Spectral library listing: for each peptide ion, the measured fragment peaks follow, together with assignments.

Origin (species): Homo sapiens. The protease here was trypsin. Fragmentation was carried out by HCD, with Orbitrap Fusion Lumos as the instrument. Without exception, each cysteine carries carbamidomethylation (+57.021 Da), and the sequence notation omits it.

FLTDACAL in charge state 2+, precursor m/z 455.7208
[101.071,2]|[116.017,23]|[120.081,71] = imm. F|[129.066,2]|[129.102,3]|[132.102,100] = y1|
[133.043,38] = imm. C(cam)|[136.076,2]|[141.066,9]|[147.113,3]|[152.034,2]|[157.134,9]|
[169.061,5]|[173.128,2]|[185.128,5] = y2-H2O|[185.165,2]|[186.087,8]|[187.070,2] = internal-DA|
[187.144,15] = internal-LT-CO|[199.071,3] = internal-TD-H2O|[203.139,28] = y2|[204.080,7] = internal-AC-CO|[210.024,2]|[212.103,3]|
[215.140,5] = internal-LT|[217.081,10] = internal-TD|[219.112,7]|[232.075,17] = internal-AC|[233.129,2]|[233.165,32] = a2|
[256.094,4]|[261.160,17] = b2|[280.111,3]|[287.176,3]|[288.115,13]|[288.201,2]|
[294.180,6]|[303.112,3] = internal-ACA|[305.145,7]|[309.150,7]|[318.182,5]|[327.129,2]|
[330.179,3]|[347.101,5] = internal-DAC|[357.139,6]|[362.206,7] = b3|[363.169,2] = y3|[369.815,2]|
[379.142,6]|[401.209,3]|[407.265,3]|[413.221,2]|[420.154,2]|[431.230,2]|
[435.188,2]|[440.877,2]|[448.151,6] = internal-TDAC|[459.224,3] = b4-H2O|[472.288,2]|[477.234,14] = b4|
[503.252,5]|[520.276,5] = a5|[528.245,2]|[530.262,5] = b5-H2O|[548.268,9] = b5|[565.298,6]|
[598.335,2]|[617.289,3]|[690.293,2] = b6-H2O|[695.388,3]|[724.433,2]
How sure: almost certain